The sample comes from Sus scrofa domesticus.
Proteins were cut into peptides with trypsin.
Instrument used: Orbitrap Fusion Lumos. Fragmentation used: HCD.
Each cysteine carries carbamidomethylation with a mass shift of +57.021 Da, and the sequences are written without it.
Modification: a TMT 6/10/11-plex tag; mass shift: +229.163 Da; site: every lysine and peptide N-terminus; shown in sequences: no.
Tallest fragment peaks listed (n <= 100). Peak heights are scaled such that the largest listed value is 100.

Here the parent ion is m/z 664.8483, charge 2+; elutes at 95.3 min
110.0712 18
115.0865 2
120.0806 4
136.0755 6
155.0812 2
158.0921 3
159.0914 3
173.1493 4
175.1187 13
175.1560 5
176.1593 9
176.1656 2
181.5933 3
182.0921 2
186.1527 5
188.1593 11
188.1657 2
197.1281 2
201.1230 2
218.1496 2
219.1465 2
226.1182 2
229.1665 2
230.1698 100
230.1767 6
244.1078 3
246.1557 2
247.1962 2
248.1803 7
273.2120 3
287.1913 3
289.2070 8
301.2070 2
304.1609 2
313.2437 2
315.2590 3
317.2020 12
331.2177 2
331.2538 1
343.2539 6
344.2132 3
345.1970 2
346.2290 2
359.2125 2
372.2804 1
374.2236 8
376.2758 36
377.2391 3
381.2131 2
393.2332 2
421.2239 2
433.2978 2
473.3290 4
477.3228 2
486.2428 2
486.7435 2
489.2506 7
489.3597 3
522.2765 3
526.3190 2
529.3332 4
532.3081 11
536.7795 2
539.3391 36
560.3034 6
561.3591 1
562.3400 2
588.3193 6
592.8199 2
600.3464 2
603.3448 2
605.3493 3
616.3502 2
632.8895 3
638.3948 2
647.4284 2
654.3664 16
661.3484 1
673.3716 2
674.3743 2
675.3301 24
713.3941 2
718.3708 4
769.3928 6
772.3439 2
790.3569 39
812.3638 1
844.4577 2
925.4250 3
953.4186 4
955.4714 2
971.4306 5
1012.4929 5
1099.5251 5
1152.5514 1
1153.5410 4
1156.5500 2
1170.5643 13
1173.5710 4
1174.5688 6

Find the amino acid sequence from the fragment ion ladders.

With m/z 664.8483 and charge 2+, the precursor has a neutral mass of 1327.682 Da.

y series | from C-terminus | start H2O + H+ (19.018):
y1 376.2758: +357.2580 = K(+229.16)
y2 539.3391: +163.0633 = Y
y3 654.3664: +115.0273 = D
y4 769.3928: +115.0264 = D
y5 955.4714: +186.0786 = W
y6 1012.4929: +57.0215 = G
Taking the last y ion from MH+ leaves 316.20 = S with the terminal +229.16

Start at 1.007 (a proton) and follow the b series from the N-terminus:
b1 317.2020: +316.1947 = S with the terminal +229.16
b2 374.2236: +57.0216 = G
b3 560.3034: +186.0798 = W
b4 675.3301: +115.0267 = D
b5 790.3569: +115.0268 = D
b6 953.4186: +163.0617 = Y
What remains between the final b ion and the whole peptide (MH+, less water)? 357.26 = K(+229.16)

The matching sequence is SGWDDYK, which has a calculated mass of 1327.681 Da.

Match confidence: 0.99
Assigned peaks: 136.0755 is Imm-Y; 159.0914 is Imm-W; 230.1698 is whole tag; 289.2070 is a(1); 317.2020 is b(1); 346.2290 is a(2); 374.2236 is b(2); 376.2758 is y(1); 532.3081 is a(3); 539.3391 is y(2); 560.3034 is b(3); 654.3664 is y(3); 675.3301 is b(4); 769.3928 is y(4); 772.3439 is b(5)-H2O; 790.3569 is b(5); 925.4250 is a(6); 953.4186 is b(6); 955.4714 is y(5); 1012.4929 is y(6)